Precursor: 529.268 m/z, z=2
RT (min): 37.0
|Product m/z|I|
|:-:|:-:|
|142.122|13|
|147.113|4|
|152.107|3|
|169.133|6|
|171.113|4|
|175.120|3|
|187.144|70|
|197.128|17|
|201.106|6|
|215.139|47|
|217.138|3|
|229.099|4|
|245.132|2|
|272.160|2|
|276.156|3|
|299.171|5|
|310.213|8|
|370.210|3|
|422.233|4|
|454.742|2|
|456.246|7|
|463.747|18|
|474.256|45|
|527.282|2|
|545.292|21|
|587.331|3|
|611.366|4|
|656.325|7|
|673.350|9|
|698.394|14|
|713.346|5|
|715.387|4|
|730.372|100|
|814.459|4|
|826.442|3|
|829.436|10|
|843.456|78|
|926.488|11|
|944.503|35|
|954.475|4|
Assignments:
  175.120 y1
  611.366 y5
  698.394 y6
  829.436 y7
  926.488 y8
  463.747 y8++
  229.099 b2
  454.742 y8-H2O++
  201.106 a2
Interpretation: MPMSSVHLR [90%]
Modified residues: none
Elemental formula: C44H76N14O12S2
Calculated mass: 1056.5209 Da
Explained intensity: 12%
Bonds covered: 5 of 8
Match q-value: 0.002
Taxon: Rattus norvegicus
Observed mass: 1056.521 Da

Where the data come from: Sample species: Rattus norvegicus. Sample conditions: strain: BXH6 recombinant inbred; material: liver; genotype: wild type. The digestion used trypsin. Spectra were acquired by HCD fragmentation; the instrument was Orbitrap Exploris 480.